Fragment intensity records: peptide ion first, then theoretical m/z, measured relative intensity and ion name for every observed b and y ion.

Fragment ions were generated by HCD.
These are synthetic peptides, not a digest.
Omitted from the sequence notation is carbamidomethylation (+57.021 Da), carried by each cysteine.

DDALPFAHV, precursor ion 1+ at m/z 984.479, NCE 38
peak_mz:730.341 ab:2 assignment:b(7)
peak_mz:570.303 ab:22 assignment:y(5)
peak_mz:512.235 ab:5 assignment:b(5)
peak_mz:473.251 ab:7 assignment:y(4)
peak_mz:415.182 ab:5 assignment:b(4)
peak_mz:326.182 ab:25 assignment:y(3)
peak_mz:302.098 ab:72 assignment:b(3)
peak_mz:255.145 ab:100 assignment:y(2)
peak_mz:231.061 ab:65 assignment:b(2)

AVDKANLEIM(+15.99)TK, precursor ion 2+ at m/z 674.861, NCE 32
peak_mz:1178.609 ab:35 assignment:y(10)
peak_mz:1101.561 ab:6 assignment:b(10)
peak_mz:1063.582 ab:16 assignment:y(9)
peak_mz:954.525 ab:20 assignment:b(9)
peak_mz:935.487 ab:100 assignment:y(8)
peak_mz:864.450 ab:71 assignment:y(7)
peak_mz:841.441 ab:29 assignment:b(8)
peak_mz:750.407 ab:25 assignment:y(6)
peak_mz:712.399 ab:16 assignment:b(7)
peak_mz:639.342 ab:11 assignment:y(11)²⁺
peak_mz:637.323 ab:41 assignment:y(5)
peak_mz:599.315 ab:14 assignment:b(6)
peak_mz:589.808 ab:76 assignment:y(10)²⁺
peak_mz:551.284 ab:4 assignment:b(10)²⁺
peak_mz:532.294 ab:54 assignment:y(9)²⁺
peak_mz:508.280 ab:45 assignment:y(4)
peak_mz:485.272 ab:46 assignment:b(5)
peak_mz:414.235 ab:19 assignment:b(4)
peak_mz:395.196 ab:50 assignment:y(3)
peak_mz:286.140 ab:23 assignment:b(3)
peak_mz:248.160 ab:50 assignment:y(2)
peak_mz:171.113 ab:41 assignment:b(2)
peak_mz:147.113 ab:27 assignment:y(1)

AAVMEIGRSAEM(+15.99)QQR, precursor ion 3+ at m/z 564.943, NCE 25
peak_mz:986.509 ab:1 assignment:b(10)
peak_mz:915.472 ab:1 assignment:b(9)
peak_mz:865.383 ab:1 assignment:y(7)
peak_mz:828.440 ab:1 assignment:b(8)
peak_mz:811.393 ab:5 assignment:y(14)²⁺
peak_mz:778.351 ab:1 assignment:y(6)
peak_mz:775.874 ab:40 assignment:y(13)²⁺
peak_mz:726.340 ab:100 assignment:y(12)²⁺
peak_mz:707.314 ab:2 assignment:y(5)
peak_mz:672.339 ab:1 assignment:b(7)
peak_mz:660.820 ab:65 assignment:y(11)²⁺
peak_mz:631.797 ab:1 assignment:b(12)²⁺
peak_mz:615.317 ab:1 assignment:b(6)
peak_mz:596.299 ab:28 assignment:y(10)²⁺
peak_mz:578.271 ab:2 assignment:y(4)
peak_mz:558.279 ab:1 assignment:b(11)²⁺
peak_mz:539.757 ab:19 assignment:y(9)²⁺
peak_mz:511.246 ab:2 assignment:y(8)²⁺
peak_mz:502.233 ab:2 assignment:b(5)
peak_mz:458.239 ab:1 assignment:b(9)²⁺
peak_mz:433.195 ab:1 assignment:y(7)²⁺
peak_mz:431.236 ab:1 assignment:y(3)
peak_mz:414.723 ab:1 assignment:b(8)²⁺
peak_mz:373.190 ab:2 assignment:b(4)
peak_mz:354.161 ab:1 assignment:y(5)²⁺
peak_mz:303.178 ab:1 assignment:y(2)
peak_mz:289.639 ab:1 assignment:y(4)²⁺
peak_mz:242.150 ab:16 assignment:b(3)
peak_mz:175.119 ab:1 assignment:y(1)
peak_mz:143.081 ab:10 assignment:b(2)

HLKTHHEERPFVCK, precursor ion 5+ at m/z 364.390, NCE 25
peak_mz:1064.519 ab:1 assignment:y(8)
peak_mz:935.477 ab:1 assignment:y(7)
peak_mz:706.863 ab:12 assignment:b(11)²⁺
peak_mz:669.822 ab:1 assignment:y(10)²⁺
peak_mz:650.333 ab:6 assignment:y(5)
peak_mz:617.352 ab:8 assignment:b(5)
peak_mz:601.293 ab:24 assignment:y(9)²⁺
peak_mz:584.802 ab:1 assignment:b(9)²⁺
peak_mz:553.280 ab:9 assignment:y(4)
peak_mz:532.763 ab:46 assignment:y(8)²⁺
peak_mz:523.265 ab:4 assignment:y(12)³⁺
peak_mz:506.752 ab:2 assignment:b(8)²⁺
peak_mz:504.600 ab:30 assignment:b(12)³⁺
peak_mz:480.566 ab:23 assignment:y(11)³⁺
peak_mz:480.293 ab:5 assignment:b(4)
peak_mz:471.578 ab:100 assignment:b(11)³⁺
peak_mz:468.242 ab:23 assignment:y(7)²⁺
peak_mz:446.884 ab:37 assignment:y(10)³⁺
peak_mz:442.230 ab:5 assignment:b(7)²⁺
peak_mz:422.555 ab:17 assignment:b(10)³⁺
peak_mz:406.212 ab:20 assignment:y(3)
peak_mz:403.721 ab:8 assignment:y(6)²⁺
peak_mz:401.198 ab:48 assignment:y(9)³⁺
peak_mz:390.204 ab:14 assignment:b(9)³⁺
peak_mz:379.245 ab:10 assignment:b(3)
peak_mz:377.709 ab:20 assignment:b(6)²⁺
peak_mz:338.170 ab:1 assignment:b(8)³⁺
peak_mz:325.670 ab:6 assignment:y(5)²⁺
peak_mz:309.180 ab:26 assignment:b(5)²⁺
peak_mz:307.143 ab:61 assignment:y(2)
peak_mz:295.156 ab:6 assignment:b(7)³⁺
peak_mz:252.142 ab:26 assignment:b(6)³⁺
peak_mz:251.150 ab:47 assignment:b(2)
peak_mz:240.650 ab:4 assignment:b(4)²⁺
peak_mz:203.610 ab:1 assignment:y(3)²⁺
peak_mz:190.126 ab:4 assignment:b(3)²⁺
peak_mz:147.113 ab:12 assignment:y(1)

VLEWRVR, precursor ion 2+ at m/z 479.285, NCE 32
peak_mz:858.494 ab:12 assignment:y(6)
peak_mz:783.451 ab:12 assignment:b(6)
peak_mz:745.410 ab:31 assignment:y(5)
peak_mz:684.383 ab:23 assignment:b(5)
peak_mz:616.368 ab:15 assignment:y(4)
peak_mz:528.282 ab:1 assignment:b(4)
peak_mz:429.751 ab:50 assignment:y(6)²⁺
peak_mz:373.209 ab:17 assignment:y(5)²⁺
peak_mz:342.202 ab:6 assignment:b(3)
peak_mz:308.688 ab:100 assignment:y(4)²⁺
peak_mz:274.187 ab:10 assignment:y(2)
peak_mz:213.160 ab:35 assignment:b(2)
peak_mz:175.119 ab:48 assignment:y(1)

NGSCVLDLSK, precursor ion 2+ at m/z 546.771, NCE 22
peak_mz:978.492 ab:21 assignment:y(9)
peak_mz:946.430 ab:2 assignment:b(9)
peak_mz:921.471 ab:56 assignment:y(8)
peak_mz:859.398 ab:8 assignment:b(8)
peak_mz:834.439 ab:100 assignment:y(7)
peak_mz:746.314 ab:10 assignment:b(7)
peak_mz:674.408 ab:62 assignment:y(6)
peak_mz:631.287 ab:6 assignment:b(6)
peak_mz:575.340 ab:80 assignment:y(5)
peak_mz:518.203 ab:8 assignment:b(5)
peak_mz:489.750 ab:30 assignment:y(9)²⁺
peak_mz:462.256 ab:48 assignment:y(4)
peak_mz:461.239 ab:21 assignment:y(8)²⁺
peak_mz:419.134 ab:8 assignment:b(4)
peak_mz:417.723 ab:17 assignment:y(7)²⁺
peak_mz:347.229 ab:20 assignment:y(3)
peak_mz:259.104 ab:26 assignment:b(3)
peak_mz:234.145 ab:28 assignment:y(2)
peak_mz:172.072 ab:44 assignment:b(2)
peak_mz:147.113 ab:10 assignment:y(1)

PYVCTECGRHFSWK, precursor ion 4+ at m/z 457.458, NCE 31
peak_mz:783.851 ab:27 assignment:y(12)²⁺
peak_mz:734.316 ab:99 assignment:y(11)²⁺
peak_mz:704.352 ab:6 assignment:y(5)
peak_mz:654.301 ab:58 assignment:y(10)²⁺
peak_mz:630.766 ab:8 assignment:b(10)²⁺
peak_mz:603.777 ab:44 assignment:y(9)²⁺
peak_mz:567.293 ab:8 assignment:y(4)
peak_mz:539.256 ab:100 assignment:y(8)²⁺
peak_mz:520.222 ab:25 assignment:b(4)
peak_mz:459.241 ab:32 assignment:y(7)²⁺
peak_mz:420.224 ab:24 assignment:y(3)
peak_mz:360.192 ab:56 assignment:b(3)
peak_mz:359.840 ab:10 assignment:y(8)³⁺
peak_mz:333.192 ab:33 assignment:y(2)
peak_mz:261.123 ab:78 assignment:b(2)
peak_mz:147.113 ab:39 assignment:y(1)

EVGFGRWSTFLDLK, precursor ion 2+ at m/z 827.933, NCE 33
peak_mz:1426.748 ab:6 assignment:y(12)
peak_mz:1395.669 ab:86 assignment:b(12)
peak_mz:1280.642 ab:13 assignment:b(11)
peak_mz:1167.558 ab:30 assignment:b(10)
peak_mz:1020.490 ab:12 assignment:b(9)
peak_mz:1009.535 ab:7 assignment:y(8)
peak_mz:763.412 ab:12 assignment:y(13)²⁺
peak_mz:754.880 ab:5 assignment:b(13)²⁺
peak_mz:736.424 ab:8 assignment:y(6)
peak_mz:713.878 ab:7 assignment:y(12)²⁺
peak_mz:698.338 ab:5 assignment:b(12)²⁺
peak_mz:685.367 ab:5 assignment:y(11)²⁺
peak_mz:646.331 ab:8 assignment:b(6)
peak_mz:635.376 ab:5 assignment:y(5)
peak_mz:488.308 ab:9 assignment:y(4)
peak_mz:375.224 ab:27 assignment:y(3)
peak_mz:260.197 ab:100 assignment:y(2)
peak_mz:229.118 ab:20 assignment:b(2)
peak_mz:147.113 ab:68 assignment:y(1)

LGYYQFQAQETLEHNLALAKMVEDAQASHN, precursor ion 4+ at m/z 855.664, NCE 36
peak_mz:1484.716 ab:6 assignment:y(14)
peak_mz:1413.679 ab:9 assignment:y(13)
peak_mz:1300.595 ab:14 assignment:y(12)
peak_mz:1260.611 ab:8 assignment:y(23)²⁺
peak_mz:1229.558 ab:15 assignment:y(11)
peak_mz:1225.612 ab:6 assignment:b(21)²⁺
peak_mz:1101.463 ab:37 assignment:y(10)
peak_mz:1096.542 ab:5 assignment:y(20)²⁺
peak_mz:989.476 ab:8 assignment:y(18)²⁺
peak_mz:970.422 ab:38 assignment:y(9)
peak_mz:924.955 ab:17 assignment:y(17)²⁺
peak_mz:900.425 ab:7 assignment:b(7)
peak_mz:883.429 ab:5 assignment:y(24)³⁺
peak_mz:871.354 ab:39 assignment:y(8)
peak_mz:742.311 ab:31 assignment:y(7)
peak_mz:731.364 ab:4 assignment:y(20)³⁺
peak_mz:707.343 ab:4 assignment:y(13)²⁺
peak_mz:650.801 ab:5 assignment:y(12)²⁺
peak_mz:627.284 ab:45 assignment:y(6)
peak_mz:625.298 ab:14 assignment:b(5)
peak_mz:615.283 ab:9 assignment:y(11)²⁺
peak_mz:556.247 ab:15 assignment:y(5)
peak_mz:497.239 ab:12 assignment:b(4)
peak_mz:428.189 ab:44 assignment:y(4)
peak_mz:357.152 ab:61 assignment:y(3)
peak_mz:334.176 ab:94 assignment:b(3)
peak_mz:270.120 ab:100 assignment:y(2)
peak_mz:171.113 ab:29 assignment:b(2)
peak_mz:133.061 ab:6 assignment:y(1)

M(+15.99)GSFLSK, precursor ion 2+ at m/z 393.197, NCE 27
peak_mz:638.351 ab:56 assignment:y(6)
peak_mz:581.329 ab:23 assignment:y(5)
peak_mz:494.297 ab:24 assignment:y(4)
peak_mz:439.165 ab:2 assignment:b(4)
peak_mz:347.229 ab:35 assignment:y(3)
peak_mz:292.096 ab:5 assignment:b(3)
peak_mz:291.168 ab:1 assignment:y(5)²⁺
peak_mz:247.652 ab:1 assignment:y(4)²⁺
peak_mz:234.145 ab:100 assignment:y(2)
peak_mz:205.064 ab:19 assignment:b(2)
peak_mz:147.113 ab:39 assignment:y(1)

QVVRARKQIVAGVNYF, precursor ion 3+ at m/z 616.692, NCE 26
peak_mz:841.994 ab:27 assignment:b(15)²⁺
peak_mz:760.463 ab:100 assignment:b(14)²⁺
peak_mz:703.441 ab:24 assignment:b(13)²⁺
peak_mz:653.907 ab:6 assignment:b(12)²⁺
peak_mz:647.867 ab:1 assignment:y(11)²⁺
peak_mz:625.396 ab:4 assignment:b(11)²⁺
peak_mz:589.878 ab:3 assignment:b(10)²⁺
peak_mz:540.343 ab:1 assignment:b(9)²⁺
peak_mz:443.193 ab:1 assignment:y(3)
peak_mz:329.150 ab:15 assignment:y(2)
peak_mz:228.134 ab:1 assignment:b(2)
peak_mz:166.086 ab:23 assignment:y(1)

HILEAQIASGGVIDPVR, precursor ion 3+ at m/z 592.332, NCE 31
peak_mz:1077.569 ab:11 assignment:b(11)
peak_mz:970.532 ab:23 assignment:y(10)
peak_mz:899.495 ab:58 assignment:y(9)
peak_mz:876.494 ab:8 assignment:b(8)
peak_mz:812.462 ab:30 assignment:y(8)
peak_mz:805.457 ab:19 assignment:b(7)
peak_mz:755.441 ab:24 assignment:y(7)
peak_mz:698.420 ab:7 assignment:y(6)
peak_mz:692.373 ab:100 assignment:b(6)
peak_mz:599.351 ab:37 assignment:y(5)
peak_mz:564.314 ab:19 assignment:b(5)
peak_mz:539.288 ab:2 assignment:b(11)²⁺
peak_mz:493.277 ab:9 assignment:b(4)
peak_mz:486.267 ab:18 assignment:y(4)
peak_mz:438.751 ab:7 assignment:b(8)²⁺
peak_mz:403.232 ab:13 assignment:b(7)²⁺
peak_mz:371.240 ab:63 assignment:y(3)
peak_mz:364.234 ab:2 assignment:b(3)
peak_mz:346.690 ab:13 assignment:b(6)²⁺
peak_mz:282.661 ab:2 assignment:b(5)²⁺
peak_mz:251.150 ab:8 assignment:b(2)
peak_mz:175.119 ab:7 assignment:y(1)

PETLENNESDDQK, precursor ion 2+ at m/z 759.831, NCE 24
peak_mz:1421.603 ab:22 assignment:y(12)
peak_mz:1292.560 ab:100 assignment:y(11)
peak_mz:1244.491 ab:50 assignment:b(11)
peak_mz:1191.512 ab:31 assignment:y(10)
peak_mz:1078.428 ab:56 assignment:y(9)
peak_mz:949.386 ab:42 assignment:y(8)
peak_mz:798.363 ab:22 assignment:b(7)
peak_mz:646.784 ab:22 assignment:y(11)²⁺
peak_mz:592.257 ab:21 assignment:y(5)
peak_mz:570.277 ab:45 assignment:b(5)
peak_mz:441.234 ab:34 assignment:b(4)
peak_mz:390.198 ab:24 assignment:y(3)
peak_mz:328.150 ab:49 assignment:b(3)
peak_mz:275.171 ab:80 assignment:y(2)
peak_mz:227.103 ab:91 assignment:b(2)